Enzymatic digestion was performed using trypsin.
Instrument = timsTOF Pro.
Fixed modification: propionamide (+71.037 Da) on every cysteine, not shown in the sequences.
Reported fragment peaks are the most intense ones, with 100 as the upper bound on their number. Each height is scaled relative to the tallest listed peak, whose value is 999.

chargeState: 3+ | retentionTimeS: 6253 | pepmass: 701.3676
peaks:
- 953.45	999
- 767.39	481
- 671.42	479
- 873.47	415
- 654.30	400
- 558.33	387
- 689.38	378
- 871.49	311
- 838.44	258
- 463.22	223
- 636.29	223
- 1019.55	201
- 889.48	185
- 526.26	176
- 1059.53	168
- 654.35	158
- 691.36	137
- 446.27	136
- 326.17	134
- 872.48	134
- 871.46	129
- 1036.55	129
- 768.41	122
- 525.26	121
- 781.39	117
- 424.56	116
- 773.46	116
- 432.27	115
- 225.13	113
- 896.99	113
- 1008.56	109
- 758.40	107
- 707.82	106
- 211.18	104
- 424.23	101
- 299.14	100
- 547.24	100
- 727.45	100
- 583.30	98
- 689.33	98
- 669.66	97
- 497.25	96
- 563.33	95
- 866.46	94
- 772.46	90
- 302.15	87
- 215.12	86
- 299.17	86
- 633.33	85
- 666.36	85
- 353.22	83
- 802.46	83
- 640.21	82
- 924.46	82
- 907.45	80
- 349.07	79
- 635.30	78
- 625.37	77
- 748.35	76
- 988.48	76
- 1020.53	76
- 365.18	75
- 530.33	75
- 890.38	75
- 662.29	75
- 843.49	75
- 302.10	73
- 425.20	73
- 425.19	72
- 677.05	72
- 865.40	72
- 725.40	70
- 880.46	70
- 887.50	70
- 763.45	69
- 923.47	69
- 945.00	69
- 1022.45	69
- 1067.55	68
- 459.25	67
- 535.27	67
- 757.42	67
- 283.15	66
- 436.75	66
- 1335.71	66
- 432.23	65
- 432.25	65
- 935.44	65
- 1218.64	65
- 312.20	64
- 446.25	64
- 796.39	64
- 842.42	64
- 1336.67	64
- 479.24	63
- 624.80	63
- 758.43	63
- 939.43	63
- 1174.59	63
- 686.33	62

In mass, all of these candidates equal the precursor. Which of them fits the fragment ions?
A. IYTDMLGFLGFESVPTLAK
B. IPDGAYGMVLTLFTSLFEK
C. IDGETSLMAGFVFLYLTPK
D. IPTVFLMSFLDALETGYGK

D
Matched ions (b and y): 0 for A, 2 for B, 0 for C and 13 for D.

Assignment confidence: 0.99
Peak assignments: 424.23 is y4+, 525.26 is y5+, 654.30 is y6+, 767.39 is y7+, 838.44 is y8+, 953.45 is y9+, 312.20 is b3+, 558.33 is b5+, 671.42 is b6+, 802.46 is b7+, 889.48 is b8+, 1036.55 is b9+, 1335.71 is b12+, 636.29 is y6-H2O+, 935.44 is y9-H2O+, 871.46 is b8-H2O+, 530.33 is a5+, 1008.56 is a9+, 463.22 is int SFLD, 689.38 is int PTVFLM